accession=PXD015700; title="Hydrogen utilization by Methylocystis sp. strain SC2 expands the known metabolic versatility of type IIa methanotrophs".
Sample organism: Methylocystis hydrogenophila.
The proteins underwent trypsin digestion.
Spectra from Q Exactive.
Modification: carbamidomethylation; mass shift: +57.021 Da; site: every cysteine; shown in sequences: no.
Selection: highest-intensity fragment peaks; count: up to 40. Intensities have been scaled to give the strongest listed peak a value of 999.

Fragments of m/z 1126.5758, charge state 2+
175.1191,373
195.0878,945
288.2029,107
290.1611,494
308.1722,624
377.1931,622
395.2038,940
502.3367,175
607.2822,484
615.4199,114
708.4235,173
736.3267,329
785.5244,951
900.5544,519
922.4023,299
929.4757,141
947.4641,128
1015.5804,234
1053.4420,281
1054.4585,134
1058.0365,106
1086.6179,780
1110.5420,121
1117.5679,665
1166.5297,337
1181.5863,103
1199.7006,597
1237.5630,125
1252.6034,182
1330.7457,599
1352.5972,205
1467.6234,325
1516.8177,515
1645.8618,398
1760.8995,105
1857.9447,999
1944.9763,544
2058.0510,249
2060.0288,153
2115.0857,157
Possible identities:
1. HGLSPDEWMIADDGLLTLIR	confident
Molecular formula: C100H158N26O31S; Theoretical neutral mass: 2251.1307 Da; Backbone bonds with an ion: 17 of 19; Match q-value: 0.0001; Source protein: Lon protease (lon, A0ABX6ELR3); Position in protein: 519-538; Order taken from the database: G14-L15, T17-L18
Labelled peaks: y(16) 1857.9447, y(7) 785.5244, b(2) 195.0878, b(4) 395.2038, y(10) 1086.6179, prec-H2O²⁺ 1117.5679, b(3) 308.1722, b(4)-H2O 377.1931, y(12) 1330.7457, y(11) 1199.7006, y(17) 1944.9763, y(8) 900.5544, y(13) 1516.8177, b(3)-H2O 290.1611, b(6) 607.2822, y(14) 1645.8618, y(1) 175.1191, b(10) 1166.5297, b(7) 736.3267, b(13) 1467.6234, b(8) 922.4023, b(9) 1053.4420, y(18) 2058.0510, y(9) 1015.5804, b(12) 1352.5972, y(4) 502.3367, y(19) 2115.0857, b(19)-H2O 2060.0288, y(16)²⁺ 929.4757, b(11) 1237.5630, y(5) 615.4199, y(2) 288.2029, y(19)²⁺ 1058.0365, y(15) 1760.8995